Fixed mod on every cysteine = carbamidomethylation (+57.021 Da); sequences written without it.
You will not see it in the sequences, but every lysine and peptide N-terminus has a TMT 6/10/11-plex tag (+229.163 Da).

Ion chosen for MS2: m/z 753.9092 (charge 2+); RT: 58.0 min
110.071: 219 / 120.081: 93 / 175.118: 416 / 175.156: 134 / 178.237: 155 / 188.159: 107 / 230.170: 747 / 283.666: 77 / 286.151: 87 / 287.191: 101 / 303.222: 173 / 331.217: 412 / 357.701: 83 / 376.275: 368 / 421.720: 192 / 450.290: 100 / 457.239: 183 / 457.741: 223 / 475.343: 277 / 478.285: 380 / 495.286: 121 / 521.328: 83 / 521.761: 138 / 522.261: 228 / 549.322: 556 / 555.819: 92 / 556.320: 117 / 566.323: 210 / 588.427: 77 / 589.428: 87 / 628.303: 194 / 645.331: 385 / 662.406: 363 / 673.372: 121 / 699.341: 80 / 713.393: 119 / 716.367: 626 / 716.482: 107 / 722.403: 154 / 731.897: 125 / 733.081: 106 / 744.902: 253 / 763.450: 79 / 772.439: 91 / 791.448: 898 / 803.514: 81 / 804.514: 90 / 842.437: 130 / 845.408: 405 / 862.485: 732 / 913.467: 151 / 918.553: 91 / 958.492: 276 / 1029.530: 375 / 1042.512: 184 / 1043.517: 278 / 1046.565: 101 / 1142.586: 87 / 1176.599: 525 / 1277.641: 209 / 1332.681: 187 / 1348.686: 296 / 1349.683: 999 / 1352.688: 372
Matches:
  TFALEAPSSAQR (prob. 99%)
Molecular formula: C63[13C]4H108N17[15N]O21; Share of listed intensity explained: 54%; Bonds covered: 8 of 11; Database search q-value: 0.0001; Protein match: Cubilin (CUBN, A0ABI7YTC7); Location: 3200-3211; Taxon: Felis catus; Residues the ladder does not order: P7-S8, S9-Q11
Annotated peaks: 120.081 (immonium F); 175.118 (y1); 230.170 (cleaved tag); 286.151 (y2-NH3); 303.222 (a1); 331.217 (b1); 450.290 (a2); 478.285 (b2); 521.328 (a3); 549.322 (b3); 628.303 (y6-NH3); 645.331 (y6); 662.406 (b4); 699.341 (y7-NH3); 716.367 (y7); 744.902 (precursor-H2O 2+); 763.450 (a5); 791.448 (b5); 845.408 (y8); 862.485 (b6); 958.492 (y9); 1029.530 (y10); 1046.565 (b8); 1176.599 (y11)

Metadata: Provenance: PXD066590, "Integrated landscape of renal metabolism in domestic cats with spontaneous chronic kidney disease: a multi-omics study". Sampled organism(s): Felis catus. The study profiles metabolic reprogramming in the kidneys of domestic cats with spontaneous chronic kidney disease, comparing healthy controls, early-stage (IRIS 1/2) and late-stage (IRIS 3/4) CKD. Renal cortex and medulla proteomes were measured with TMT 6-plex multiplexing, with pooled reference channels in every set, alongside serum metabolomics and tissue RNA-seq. Experimental condition: material: kidney medulla. The protease used was trypsin. Measured on Orbitrap Fusion Lumos.